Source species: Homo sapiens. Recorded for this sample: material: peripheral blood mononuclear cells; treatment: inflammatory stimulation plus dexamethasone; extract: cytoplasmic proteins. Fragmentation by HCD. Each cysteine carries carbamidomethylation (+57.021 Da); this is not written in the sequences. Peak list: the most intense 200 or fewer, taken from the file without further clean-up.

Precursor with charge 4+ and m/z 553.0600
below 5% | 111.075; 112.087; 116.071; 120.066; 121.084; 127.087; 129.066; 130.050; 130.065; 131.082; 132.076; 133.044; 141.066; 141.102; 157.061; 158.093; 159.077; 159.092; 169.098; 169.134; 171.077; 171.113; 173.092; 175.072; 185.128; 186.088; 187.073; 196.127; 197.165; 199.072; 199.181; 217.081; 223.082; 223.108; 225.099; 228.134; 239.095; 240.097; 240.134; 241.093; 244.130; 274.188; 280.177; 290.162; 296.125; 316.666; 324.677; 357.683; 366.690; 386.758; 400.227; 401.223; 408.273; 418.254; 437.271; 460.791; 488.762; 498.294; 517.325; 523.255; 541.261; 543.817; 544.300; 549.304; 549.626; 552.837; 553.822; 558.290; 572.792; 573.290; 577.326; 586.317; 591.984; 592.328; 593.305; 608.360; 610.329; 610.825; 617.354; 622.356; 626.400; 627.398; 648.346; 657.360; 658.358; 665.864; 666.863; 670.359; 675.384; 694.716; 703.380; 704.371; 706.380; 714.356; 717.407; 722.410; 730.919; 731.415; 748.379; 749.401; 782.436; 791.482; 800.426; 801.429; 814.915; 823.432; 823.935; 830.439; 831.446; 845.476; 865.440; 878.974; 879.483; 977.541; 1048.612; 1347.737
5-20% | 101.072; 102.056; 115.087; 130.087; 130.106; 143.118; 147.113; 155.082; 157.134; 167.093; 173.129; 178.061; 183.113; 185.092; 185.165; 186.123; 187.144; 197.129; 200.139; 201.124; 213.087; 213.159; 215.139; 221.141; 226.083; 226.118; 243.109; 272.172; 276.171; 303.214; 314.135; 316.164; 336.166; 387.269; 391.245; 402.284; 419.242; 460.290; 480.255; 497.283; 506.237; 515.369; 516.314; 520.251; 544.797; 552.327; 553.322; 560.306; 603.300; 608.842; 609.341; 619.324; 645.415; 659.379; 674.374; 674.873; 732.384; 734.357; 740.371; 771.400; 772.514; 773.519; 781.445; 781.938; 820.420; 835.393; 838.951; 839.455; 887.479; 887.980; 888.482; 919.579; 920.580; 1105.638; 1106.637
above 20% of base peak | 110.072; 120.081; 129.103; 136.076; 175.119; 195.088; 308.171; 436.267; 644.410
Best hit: KLGHPDTLNQGEFKELVRK - confident
Modifications: none
Molecular formula: C98H161N29O29
Calculated mass: 2208.2015 Da
Precursor error: +4.2 ppm
Stretches of unproven order: K1-H4
Annotated peaks: 101.072 Q immonium; 102.056 E immonium; 110.072 H immonium; 111.075 H immonium 13C; 112.087 R-NH3 immonium; 120.081 F immonium; 121.084 F immonium 13C; 129.103 y1-H2O; 130.087 y1-NH3; 141.102 b3-H2O²⁺; 147.113 y1; 296.125 internal PDT-H2O; 303.214 y2; 308.171 internal LGH; 314.135 internal PDT; 316.164 b6-NH3²⁺; 316.666 b6-NH3²⁺ 13C; 324.677 b6²⁺; 366.690 b7-NH3²⁺; 386.758 y6²⁺; 402.284 y3; 408.273 a4; 418.254 b4-H2O; 419.242 b4-NH3; 436.267 b4; 437.271 b4 13C; 460.290 y7²⁺; 460.791 y7²⁺ 13C; 480.255 b9-NH3²⁺; 488.762 b9²⁺; 515.369 y4; 541.261 internal PDTLN; 572.792 b11-NH3²⁺; 573.290 b11-NH3²⁺ 13C; 591.984 y15³⁺; 608.842 y10-NH3²⁺; 609.341 y10-NH3²⁺ 13C; 617.354 y10²⁺; 626.400 y5-H2O; 644.410 y5; 645.415 y5 13C; 648.346 b6; 665.864 y11-NH3²⁺; 674.374 y11²⁺; 674.873 y11²⁺ 13C; 722.410 y12-NH3²⁺; 730.919 y12²⁺; 731.415 y12²⁺ 13C; 749.401 b7; 772.514 y6; 773.519 y6 13C; 781.445 y13²⁺; 830.439 y14-NH3²⁺; 838.951 y14²⁺; 839.455 y14²⁺ 13C; 878.974 y15-NH3²⁺; 879.483 y15-NH3²⁺ 13C; 887.479 y15²⁺; 887.980 y15²⁺ 13C; 888.482 y15²⁺ 13C2; 919.579 y7; 920.580 y7 13C; 1048.612 y8; 1105.638 y9; 1106.637 y9 13C; 1347.737 y11